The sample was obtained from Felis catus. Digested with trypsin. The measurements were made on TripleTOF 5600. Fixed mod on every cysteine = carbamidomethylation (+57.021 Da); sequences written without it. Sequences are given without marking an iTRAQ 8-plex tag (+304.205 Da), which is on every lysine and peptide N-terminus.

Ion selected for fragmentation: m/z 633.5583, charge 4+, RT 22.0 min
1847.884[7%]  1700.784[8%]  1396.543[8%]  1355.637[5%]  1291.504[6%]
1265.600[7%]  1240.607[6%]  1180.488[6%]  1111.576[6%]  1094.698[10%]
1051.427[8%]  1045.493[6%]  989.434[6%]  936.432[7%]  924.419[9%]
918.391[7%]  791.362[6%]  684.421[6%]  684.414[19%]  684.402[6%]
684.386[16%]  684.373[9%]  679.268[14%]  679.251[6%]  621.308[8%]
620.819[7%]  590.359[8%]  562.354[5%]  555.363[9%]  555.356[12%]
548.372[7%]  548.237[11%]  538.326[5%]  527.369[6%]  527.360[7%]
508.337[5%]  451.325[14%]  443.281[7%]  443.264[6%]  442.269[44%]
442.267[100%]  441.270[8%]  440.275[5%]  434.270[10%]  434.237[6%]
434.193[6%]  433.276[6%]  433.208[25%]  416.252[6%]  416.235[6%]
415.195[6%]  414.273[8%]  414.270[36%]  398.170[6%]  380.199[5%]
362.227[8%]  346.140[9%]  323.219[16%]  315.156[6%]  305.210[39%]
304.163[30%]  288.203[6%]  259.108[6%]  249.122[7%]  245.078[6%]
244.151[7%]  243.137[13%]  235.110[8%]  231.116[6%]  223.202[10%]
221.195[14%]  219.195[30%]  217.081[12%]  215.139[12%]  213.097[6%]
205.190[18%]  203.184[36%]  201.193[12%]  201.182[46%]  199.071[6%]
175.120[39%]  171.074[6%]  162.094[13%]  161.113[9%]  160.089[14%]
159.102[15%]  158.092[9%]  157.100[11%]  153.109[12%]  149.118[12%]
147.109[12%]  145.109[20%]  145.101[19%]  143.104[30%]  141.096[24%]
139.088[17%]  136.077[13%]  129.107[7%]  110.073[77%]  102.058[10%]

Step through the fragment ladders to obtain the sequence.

Taking the precursor at m/z 633.5583 with its charge of 4+, we get a neutral mass of 2530.204 Da.

We read the y series from the C-terminus, starting from water plus a proton (19.018):
y1 175.120: +156.102 = R
y2 304.163: +129.043 = E
y3 433.208: +129.045 = E
y4 548.237: +115.029 = D
y5 679.268: +131.031 = M
y6 1111.576: +432.308 = K(+304.21)
y7 1240.607: +129.031 = E
y8 1355.637: +115.030 = D
MH+ exceeds the last y ion by 1175.57, corresponding to a gap (residues unknown)

b series, N-terminal end first, starting from the mass of a proton (1.007):
b1 442.269: +441.262 = H with the terminal +304.21
b2 555.356: +113.087 = L/I
b3 684.402: +129.046 = E

b 684.402 plus y 1355.637 differs from the neutral mass plus two protons by 492.18 = a gap (residues unknown)

These singly charged ions give only part of the sequence: HLE[492.18 Da]DEKMDEER. L = Leu or Ile.

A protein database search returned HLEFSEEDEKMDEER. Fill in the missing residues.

492.18 Da is FSEE, whose residues add up to 492.186.
Whole peptide: calculated 2530.211 Da, measured 2530.204.

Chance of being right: 99%
Interpreted peaks: Imm-H at 110.073, y1-NH3 at 158.092, y1 at 175.120, y2 at 304.163, a1 at 414.273, y3-H2O at 415.195, b4²⁺ at 416.235, y3 at 433.208, b1 at 442.269, a2 at 527.360, y4 at 548.237, b2 at 555.356, y7²⁺ at 620.819, y5 at 679.268, b3 at 684.402, y12²⁺ at 924.419, y14²⁺ at 1045.493, y6 at 1111.576, y7 at 1240.607, y8 at 1355.637, y11 at 1700.784